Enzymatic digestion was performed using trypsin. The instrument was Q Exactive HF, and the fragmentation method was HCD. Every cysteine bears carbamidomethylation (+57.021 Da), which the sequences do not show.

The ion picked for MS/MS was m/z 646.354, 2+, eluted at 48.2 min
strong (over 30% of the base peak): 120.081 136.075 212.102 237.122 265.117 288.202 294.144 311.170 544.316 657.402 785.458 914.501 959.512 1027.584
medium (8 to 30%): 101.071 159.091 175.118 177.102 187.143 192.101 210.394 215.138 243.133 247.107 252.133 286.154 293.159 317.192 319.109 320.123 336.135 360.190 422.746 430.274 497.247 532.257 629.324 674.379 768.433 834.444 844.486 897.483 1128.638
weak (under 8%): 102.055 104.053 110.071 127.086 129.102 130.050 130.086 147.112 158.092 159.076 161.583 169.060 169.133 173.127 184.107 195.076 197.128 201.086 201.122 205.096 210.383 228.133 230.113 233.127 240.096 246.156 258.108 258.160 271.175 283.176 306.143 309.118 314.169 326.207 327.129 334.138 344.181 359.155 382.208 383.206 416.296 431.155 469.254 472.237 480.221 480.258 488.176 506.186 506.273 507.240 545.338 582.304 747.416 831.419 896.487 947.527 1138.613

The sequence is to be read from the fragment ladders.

The precursor at m/z 646.354, charge 2+, has a neutral mass of 1290.693 Da.

With water plus a proton (19.018) as the starting point, the y ladder from the C-terminus reads:
y1 175.118: +156.100 = R
y2 246.156: +71.038 = A
y3 317.192: +71.036 = A
y4 430.274: +113.082 = L/I
y5 544.316: +114.042 = N
y6 657.402: +113.086 = L/I
y7 785.458: +128.056 = Q
y8 914.501: +129.043 = E
y9 1027.584: +113.083 = L/I
y10 1128.638: +101.054 = T
Remaining mass between the last y ion and MH+: 163.06 = Y

b series read N-terminus first; origin at a proton (1.007):
b2 265.117: +264.110 = possibly T + Y
b4 507.240: +242.123 = possibly E + L/I, or K + N

It matches YTIEQLNLAAR, which is 1290.693 Da by calculation. These steps cannot tell L from I.

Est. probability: 99%
Fragment assignments: 101.071 [Q immonium] | 102.055 [E immonium] | 136.075 [Y immonium] | 158.092 [y1-NH3] | 175.118 [y1] | 237.122 [a2] | 246.156 [y2] | 247.107 [b2-H2O] | 265.117 [b2] | 317.192 [y3] | 344.181 [internal-TIE] | 360.190 [b3-H2O] | 430.274 [y4] | 472.237 [internal-TIEQ] | 507.240 [b4] | 544.316 [y5] | 657.402 [y6] | 768.433 [y7-NH3] | 785.458 [y7] | 896.487 [y8-H2O] | 897.483 [y8-NH3] | 914.501 [y8] | 1027.584 [y9] | 1128.638 [y10]